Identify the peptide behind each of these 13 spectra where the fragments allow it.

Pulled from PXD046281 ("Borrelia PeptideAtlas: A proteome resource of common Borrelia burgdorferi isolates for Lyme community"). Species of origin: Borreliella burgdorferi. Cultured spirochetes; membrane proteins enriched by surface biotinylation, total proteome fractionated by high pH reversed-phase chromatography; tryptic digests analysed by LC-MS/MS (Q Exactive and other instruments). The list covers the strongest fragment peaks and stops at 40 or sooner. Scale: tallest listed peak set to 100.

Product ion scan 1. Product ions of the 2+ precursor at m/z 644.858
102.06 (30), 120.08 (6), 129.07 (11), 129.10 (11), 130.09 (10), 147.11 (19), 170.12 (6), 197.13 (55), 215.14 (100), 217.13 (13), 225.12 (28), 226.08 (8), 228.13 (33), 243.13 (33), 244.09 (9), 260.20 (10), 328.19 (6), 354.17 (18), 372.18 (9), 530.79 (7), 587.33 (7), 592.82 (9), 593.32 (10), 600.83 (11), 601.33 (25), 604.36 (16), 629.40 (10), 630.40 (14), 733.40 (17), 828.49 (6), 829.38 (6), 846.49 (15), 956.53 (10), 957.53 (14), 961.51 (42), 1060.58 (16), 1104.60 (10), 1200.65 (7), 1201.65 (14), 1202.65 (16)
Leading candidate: NITNLEN[Deamidated]TIKK, firm, 98%
Residues the ladder does not order: N1-I2, T3-N4, N7-K10
Interpreted peaks: 147.11 is y_1, 604.36 is y_5, 733.40 is y_6, 846.49 is y_7, 228.13 is b_2, 129.10 is y_1-H2O, 130.09 is y_1-NH3, 587.33 is y_5-NH3, 828.49 is y_7-H2O, 102.06 is imm. E

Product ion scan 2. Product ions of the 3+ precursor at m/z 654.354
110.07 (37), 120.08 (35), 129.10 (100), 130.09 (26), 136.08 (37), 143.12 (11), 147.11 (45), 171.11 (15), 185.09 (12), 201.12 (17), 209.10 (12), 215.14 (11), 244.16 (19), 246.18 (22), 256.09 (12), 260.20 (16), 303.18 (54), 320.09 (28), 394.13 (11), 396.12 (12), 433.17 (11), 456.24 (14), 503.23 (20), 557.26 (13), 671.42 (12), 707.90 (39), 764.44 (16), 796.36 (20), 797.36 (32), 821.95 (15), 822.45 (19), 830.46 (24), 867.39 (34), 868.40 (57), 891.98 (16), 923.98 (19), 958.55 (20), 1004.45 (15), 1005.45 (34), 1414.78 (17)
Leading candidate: unknown

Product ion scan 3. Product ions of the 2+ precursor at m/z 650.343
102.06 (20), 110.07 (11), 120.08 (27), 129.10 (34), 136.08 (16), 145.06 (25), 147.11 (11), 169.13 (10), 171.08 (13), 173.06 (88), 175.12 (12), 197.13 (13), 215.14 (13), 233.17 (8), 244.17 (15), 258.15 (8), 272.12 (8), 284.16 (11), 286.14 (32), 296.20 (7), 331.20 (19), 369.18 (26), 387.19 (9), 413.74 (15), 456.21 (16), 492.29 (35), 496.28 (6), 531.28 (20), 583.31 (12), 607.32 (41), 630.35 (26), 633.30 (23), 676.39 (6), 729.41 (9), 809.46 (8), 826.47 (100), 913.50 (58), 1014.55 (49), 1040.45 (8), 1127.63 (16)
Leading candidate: [Acetyl]-ELTSPVVAESPK isolated at M+1, good, 90%
Species: Borreliella burgdorferi | Residues the ladder does not order: A8-E9
Interpreted peaks: 147.11 is y_1, 244.17 is y_2, 331.20 is y_3, 531.28 is y_5, 630.35 is y_6, 729.41 is y_7, 826.47 is y_8, 413.74 is y_8++, 913.50 is y_9, 1014.55 is y_10, 1127.63 is y_11, 129.10 is y_1-H2O, 284.16 is SPV internal, 286.14 is TSP internal, 296.20 is PVV internal, 387.19 is VAES internal, 496.28 is PVVAE internal, 583.31 is PVVAES internal, 102.06 is imm. E

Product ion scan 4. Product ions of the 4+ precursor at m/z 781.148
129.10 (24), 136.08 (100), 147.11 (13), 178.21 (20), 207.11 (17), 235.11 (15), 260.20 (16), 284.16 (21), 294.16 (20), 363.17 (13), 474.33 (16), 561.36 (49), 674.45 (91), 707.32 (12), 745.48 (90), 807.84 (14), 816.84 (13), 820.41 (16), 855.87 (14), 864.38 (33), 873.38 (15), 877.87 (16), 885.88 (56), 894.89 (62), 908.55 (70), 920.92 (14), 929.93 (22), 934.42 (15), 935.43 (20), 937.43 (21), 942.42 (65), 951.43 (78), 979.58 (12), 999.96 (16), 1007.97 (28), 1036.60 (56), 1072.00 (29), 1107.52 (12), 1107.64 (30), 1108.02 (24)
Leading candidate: [Acetyl]-IHQNN[Deamidated]GLDTENNHNGSLLAGAYAISTLIK, fair, 70% or [Acetyl]-IHQN[Deamidated]NGLDTENNHNGSLLAGAYAISTLIK, speculative, 20%
Interpreted peaks under the best match: 147.11 is y_1, 260.20 is y_2, 474.33 is y_4, 561.36 is y_5, 674.45 is y_6, 745.48 is y_7, 908.55 is y_8, 979.58 is y_9, 1036.60 is y_10, 1107.64 is y_11, 820.41 is b_7, 935.43 is b_8, 894.89 is b_16++, 951.43 is b_17++, 1007.97 is b_18++, 1072.00 is b_20++, 1107.52 is b_21++, 129.10 is y_1-H2O, 885.88 is b_16-H2O++, 942.42 is b_17-H2O++, 207.11 is AY-CO internal, 235.11 is AY internal, 363.17 is AGAY internal, 136.08 is imm. Y, 1108.02 is b_21++ isotope

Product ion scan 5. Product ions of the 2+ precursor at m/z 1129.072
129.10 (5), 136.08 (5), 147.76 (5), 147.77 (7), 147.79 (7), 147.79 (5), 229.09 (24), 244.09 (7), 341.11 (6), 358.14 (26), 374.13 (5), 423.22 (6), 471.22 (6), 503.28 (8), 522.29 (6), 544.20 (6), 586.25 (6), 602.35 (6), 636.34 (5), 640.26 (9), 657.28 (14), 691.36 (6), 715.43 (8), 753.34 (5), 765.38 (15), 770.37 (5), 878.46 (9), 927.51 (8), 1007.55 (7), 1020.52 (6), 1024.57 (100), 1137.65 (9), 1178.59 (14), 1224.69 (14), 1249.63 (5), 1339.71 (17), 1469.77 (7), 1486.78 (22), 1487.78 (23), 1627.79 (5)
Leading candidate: NNEIDAIFN[Deamidated]SIPPDIVNEIK isolated at M+1, firm, 99%
Residues the ladder does not order: P13-D14, N17-K20
Interpreted peaks: 503.28 is y_4, 602.35 is y_5, 715.43 is y_6, 927.51 is y_8, 1024.57 is y_9, 1137.65 is y_10, 1224.69 is y_11, 1339.71 is y_12, 1486.78 is y_13, 229.09 is b_2, 358.14 is b_3, 471.22 is b_4, 586.25 is b_5, 657.28 is b_6, 770.37 is b_7, 129.10 is y_1-H2O, 1007.55 is y_9-NH3, 341.11 is b_3-NH3, 640.26 is b_6-NH3, 753.34 is b_7-NH3, 244.09 is NE internal, 423.22 is IPPD internal, 522.29 is PPDIV internal, 636.34 is PPDIVN internal, 1487.78 is y_13 isotope

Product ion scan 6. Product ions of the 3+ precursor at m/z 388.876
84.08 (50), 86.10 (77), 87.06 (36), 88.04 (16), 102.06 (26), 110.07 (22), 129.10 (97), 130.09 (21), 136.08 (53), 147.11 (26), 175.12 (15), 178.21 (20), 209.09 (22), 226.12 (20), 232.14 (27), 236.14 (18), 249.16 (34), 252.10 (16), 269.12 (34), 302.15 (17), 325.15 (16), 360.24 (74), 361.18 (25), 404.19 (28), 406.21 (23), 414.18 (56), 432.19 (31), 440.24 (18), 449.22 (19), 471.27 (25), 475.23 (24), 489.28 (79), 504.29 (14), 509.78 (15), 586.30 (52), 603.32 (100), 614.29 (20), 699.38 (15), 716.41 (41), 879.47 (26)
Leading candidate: [Acetyl]-NKYINEGRK isolated at M+1, tentative, 55% or [Acetyl]-N[Deamidated]KYINEGRK, speculative, 35%
Interpreted peaks under the best match: 147.11 is y_1, 360.24 is y_3, 489.28 is y_4, 603.32 is y_5, 716.41 is y_6, 879.47 is y_7, 440.24 is y_7++, 504.29 is y_8++, 129.10 is y_1-H2O, 130.09 is y_1-NH3, 471.27 is y_4-H2O, 236.14 is y_4-H2O++, 586.30 is y_5-NH3, 699.38 is y_6-NH3, 84.08 is imm. K-NH3, 86.10 is imm. L/I, 87.06 is imm. N, 102.06 is imm. E, 136.08 is imm. Y

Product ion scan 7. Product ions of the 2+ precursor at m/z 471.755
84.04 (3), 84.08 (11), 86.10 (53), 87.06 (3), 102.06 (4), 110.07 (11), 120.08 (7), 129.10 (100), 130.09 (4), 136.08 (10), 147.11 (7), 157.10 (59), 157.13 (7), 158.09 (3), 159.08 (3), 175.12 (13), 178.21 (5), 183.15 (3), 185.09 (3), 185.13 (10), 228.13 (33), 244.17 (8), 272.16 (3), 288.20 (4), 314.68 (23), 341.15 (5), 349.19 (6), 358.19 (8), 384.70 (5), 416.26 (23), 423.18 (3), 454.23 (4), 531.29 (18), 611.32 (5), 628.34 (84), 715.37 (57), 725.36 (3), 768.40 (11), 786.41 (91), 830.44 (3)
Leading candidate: [Acetyl]-IASPDQIR isolated at M+1, good, 90%
Residues the ladder does not order: none
Interpreted peaks: 175.12 is y_1, 288.20 is y_2, 416.26 is y_3, 531.29 is y_4, 628.34 is y_5, 314.68 is y_5++, 715.37 is y_6, 358.19 is y_6++, 786.41 is y_7, 158.09 is y_1-NH3, 611.32 is y_5-NH3, 349.19 is y_6-H2O++, 768.40 is y_7-H2O, 384.70 is y_7-H2O++, 157.10 is SP-CO internal, 159.08 is AS internal, 185.09 is SP internal, 341.15 is PDQ internal, 454.23 is PDQI internal, 84.04 is imm. Q-NH3, 86.10 is imm. L/I

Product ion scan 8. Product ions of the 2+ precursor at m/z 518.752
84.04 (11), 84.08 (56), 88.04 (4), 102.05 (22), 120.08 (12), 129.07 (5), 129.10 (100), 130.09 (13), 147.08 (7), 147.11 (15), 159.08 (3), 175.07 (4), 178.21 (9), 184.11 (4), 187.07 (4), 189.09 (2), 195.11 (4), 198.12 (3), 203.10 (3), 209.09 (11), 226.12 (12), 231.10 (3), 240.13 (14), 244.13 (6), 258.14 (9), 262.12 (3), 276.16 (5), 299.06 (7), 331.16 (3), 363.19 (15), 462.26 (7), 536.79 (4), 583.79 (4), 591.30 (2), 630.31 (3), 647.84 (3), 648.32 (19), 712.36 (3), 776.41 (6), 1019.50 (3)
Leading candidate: no confident match

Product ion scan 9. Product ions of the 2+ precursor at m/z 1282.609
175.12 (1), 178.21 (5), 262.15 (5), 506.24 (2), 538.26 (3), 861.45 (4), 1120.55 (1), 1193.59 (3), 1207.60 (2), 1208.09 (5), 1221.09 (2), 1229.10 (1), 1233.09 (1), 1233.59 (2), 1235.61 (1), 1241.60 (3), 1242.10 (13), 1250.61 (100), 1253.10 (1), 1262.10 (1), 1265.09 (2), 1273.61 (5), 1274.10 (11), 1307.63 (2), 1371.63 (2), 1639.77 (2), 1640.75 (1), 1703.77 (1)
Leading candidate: no reliable match

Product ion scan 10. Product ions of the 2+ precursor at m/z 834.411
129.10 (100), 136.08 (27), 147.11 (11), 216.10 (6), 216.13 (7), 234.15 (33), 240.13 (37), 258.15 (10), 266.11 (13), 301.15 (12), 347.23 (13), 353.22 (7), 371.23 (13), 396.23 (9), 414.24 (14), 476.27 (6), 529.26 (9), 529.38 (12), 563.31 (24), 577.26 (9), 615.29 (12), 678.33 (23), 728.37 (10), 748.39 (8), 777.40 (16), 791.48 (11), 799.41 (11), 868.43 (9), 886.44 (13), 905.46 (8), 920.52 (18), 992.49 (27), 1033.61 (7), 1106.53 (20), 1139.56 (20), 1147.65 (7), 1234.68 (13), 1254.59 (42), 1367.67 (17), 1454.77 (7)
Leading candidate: [Acetyl]-EKIDFSQVDSEISK isolated at M+1, firm, 99%
Residues the ladder does not order: none
Interpreted peaks: 147.11 is y_1, 234.15 is y_2, 347.23 is y_3, 476.27 is y_4, 563.31 is y_5, 678.33 is y_6, 777.40 is y_7, 905.46 is y_8, 992.49 is y_9, 1139.56 is y_10, 1254.59 is y_11, 1367.67 is y_12, 748.39 is y_13++, 129.10 is y_1-H2O, 216.13 is y_2-H2O

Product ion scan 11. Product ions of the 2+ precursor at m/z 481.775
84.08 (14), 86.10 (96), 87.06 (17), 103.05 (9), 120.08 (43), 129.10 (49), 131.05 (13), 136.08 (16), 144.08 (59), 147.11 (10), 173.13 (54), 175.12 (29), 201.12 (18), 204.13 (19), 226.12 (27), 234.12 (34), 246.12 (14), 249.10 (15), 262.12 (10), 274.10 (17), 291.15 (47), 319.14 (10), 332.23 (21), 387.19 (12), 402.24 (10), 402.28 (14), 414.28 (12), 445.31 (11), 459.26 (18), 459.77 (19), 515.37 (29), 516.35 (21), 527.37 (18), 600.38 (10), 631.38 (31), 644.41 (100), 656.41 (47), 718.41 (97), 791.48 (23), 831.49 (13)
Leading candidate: [Acetyl]-SLSDALKGK isolated at M+2, firm, 99%
Residues the ladder does not order: none
Interpreted peaks: 147.11 is y_1, 204.13 is y_2, 332.23 is y_3, 445.31 is y_4, 516.35 is y_5, 631.38 is y_6, 718.41 is y_7, 831.49 is y_8, 129.10 is y_1-H2O, 274.10 is SDA internal, 387.19 is LSDA internal, 84.08 is imm. K-NH3, 86.10 is imm. L/I

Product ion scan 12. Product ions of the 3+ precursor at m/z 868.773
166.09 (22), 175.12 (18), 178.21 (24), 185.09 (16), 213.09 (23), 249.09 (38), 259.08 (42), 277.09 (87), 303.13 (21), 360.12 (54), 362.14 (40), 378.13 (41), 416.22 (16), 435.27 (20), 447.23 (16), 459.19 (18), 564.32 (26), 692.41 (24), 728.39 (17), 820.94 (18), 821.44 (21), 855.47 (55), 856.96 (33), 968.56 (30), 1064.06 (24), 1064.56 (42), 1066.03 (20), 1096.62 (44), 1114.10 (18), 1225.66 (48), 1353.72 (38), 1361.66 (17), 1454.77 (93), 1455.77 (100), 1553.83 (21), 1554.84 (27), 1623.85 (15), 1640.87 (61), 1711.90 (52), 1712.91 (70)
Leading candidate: M[Oxidation]ETVSTNIASVTQEQIYKEFIR isolated at M+1, good, 90% or M[Oxidation]ETVSTN[Deamidated]IASVTQEQIYKEFIR, speculative, 10%
Residues the ladder does not order: M1-E2, S5-I8, F20-I21
Interpreted peaks under the best match: 175.12 is y_1, 435.27 is y_3, 564.32 is y_4, 692.41 is y_5, 855.47 is y_6, 968.56 is y_7, 1096.62 is y_8, 1225.66 is y_9, 1353.72 is y_10, 1454.77 is y_11, 1553.83 is y_12, 1640.87 is y_13, 820.94 is y_13++, 1711.90 is y_14, 1064.06 is y_18++, 277.09 is b_2, 378.13 is b_3, 1623.85 is y_13-NH3, 213.09 is b_2-CH4SO, 259.08 is b_2-H2O, 360.12 is b_3-H2O, 459.19 is b_4-H2O, 249.09 is a_2, 303.13 is STN internal, 416.22 is STNI internal, 821.44 is y_13++ isotope, 1064.56 is y_18++ isotope, 1455.77 is y_11 isotope, 1554.84 is y_12 isotope, 1712.91 is y_14 isotope

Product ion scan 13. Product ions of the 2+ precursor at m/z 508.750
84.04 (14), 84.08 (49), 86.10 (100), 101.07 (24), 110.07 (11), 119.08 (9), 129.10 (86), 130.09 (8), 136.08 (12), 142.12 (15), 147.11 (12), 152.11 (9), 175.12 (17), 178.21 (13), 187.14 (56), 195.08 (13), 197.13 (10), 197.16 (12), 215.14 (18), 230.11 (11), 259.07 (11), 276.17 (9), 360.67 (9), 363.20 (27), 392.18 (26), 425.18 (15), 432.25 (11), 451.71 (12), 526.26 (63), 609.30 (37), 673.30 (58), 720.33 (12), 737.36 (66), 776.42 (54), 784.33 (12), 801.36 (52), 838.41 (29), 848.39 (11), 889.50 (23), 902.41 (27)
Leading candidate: LTQM[Oxidation]YSTR isolated at M+1, firm, 99%
Residues the ladder does not order: none
Interpreted peaks: 175.12 is y_1, 276.17 is y_2, 363.20 is y_3, 526.26 is y_4, 673.30 is y_5, 801.36 is y_6, 902.41 is y_7, 451.71 is y_7++, 215.14 is b_2, 609.30 is y_5-CH4SO, 737.36 is y_6-CH4SO, 784.33 is y_6-NH3, 392.18 is y_6-H2O++, 838.41 is y_7-CH4SO, 197.13 is b_2-H2O, 187.14 is a_2, 230.11 is TQ internal, 84.04 is imm. Q-NH3, 86.10 is imm. L/I, 101.07 is imm. Q, 136.08 is imm. Y